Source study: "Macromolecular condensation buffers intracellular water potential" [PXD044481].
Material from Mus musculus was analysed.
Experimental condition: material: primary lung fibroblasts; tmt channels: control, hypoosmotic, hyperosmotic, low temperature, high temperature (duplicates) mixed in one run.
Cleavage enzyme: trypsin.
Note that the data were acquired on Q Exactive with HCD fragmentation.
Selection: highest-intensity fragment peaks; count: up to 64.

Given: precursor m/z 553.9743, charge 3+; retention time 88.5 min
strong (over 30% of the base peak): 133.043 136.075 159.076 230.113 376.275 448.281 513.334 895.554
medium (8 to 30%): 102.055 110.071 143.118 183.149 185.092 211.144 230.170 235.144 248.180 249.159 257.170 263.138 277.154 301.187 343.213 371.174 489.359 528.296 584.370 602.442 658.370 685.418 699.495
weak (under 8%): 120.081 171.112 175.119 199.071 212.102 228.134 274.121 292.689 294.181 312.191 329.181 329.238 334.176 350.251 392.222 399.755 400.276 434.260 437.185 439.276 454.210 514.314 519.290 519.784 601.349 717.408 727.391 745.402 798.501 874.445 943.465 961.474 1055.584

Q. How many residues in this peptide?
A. Residue count: 13.

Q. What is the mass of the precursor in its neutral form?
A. Evaluating 3 × (m/z − 1.00728) gives 1658.901 Da.

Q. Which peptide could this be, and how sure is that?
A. TGAVYLC[+57.0215]PLTAHK[+229.1629], 99%

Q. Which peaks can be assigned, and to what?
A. b2 (159.076) | b3 (230.113) | y1 (376.275) | y2 (513.334) | Y immonium (136.075) | y6(2+) (448.281) | y6 (895.554) | C(cam) immonium (133.043) | cleaved tag (230.170) | y4 (685.418) | y3 (584.370) | int. PL-CO (183.149) | int. YL-CO (249.159) | int. LC[+57.0215]P (371.174) | int. PL (211.144) | y2(2+) (257.170) | int. AV-CO (143.118) | int. VY (263.138) | int. VY-CO (235.144) | y4(2+) (343.213) | y7(2+) (528.296) | H immonium (110.071) | int. YL (277.154) | a4 (301.187) | int. LC[+57.0215] (274.121) | int. PLT (312.191) | y5 (798.501) | int. PLT-H2O (294.181) | int. YLC[+57.0215] (437.185) | y7-H2O(2+) (519.290) | y6-H2O(2+) (439.276) | y7-NH3(2+) (519.784) | y3(2+) (292.689) | int. GAV (228.134) | y5(2+) (399.755) | y7 (1055.584) | b3-H2O (212.102) | b4 (329.181) | int. AVY (334.176) | int. AV (171.112)

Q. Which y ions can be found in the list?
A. y1, y2, y3, y4, y5, y6 and y7.

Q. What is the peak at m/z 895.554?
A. The signal at m/z 895.554 is annotated y6: the last 6 residues (PLTAHK), charge 1+.

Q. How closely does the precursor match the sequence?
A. By calculation the m/z is 553.9745, which means an error of -0.4 ppm.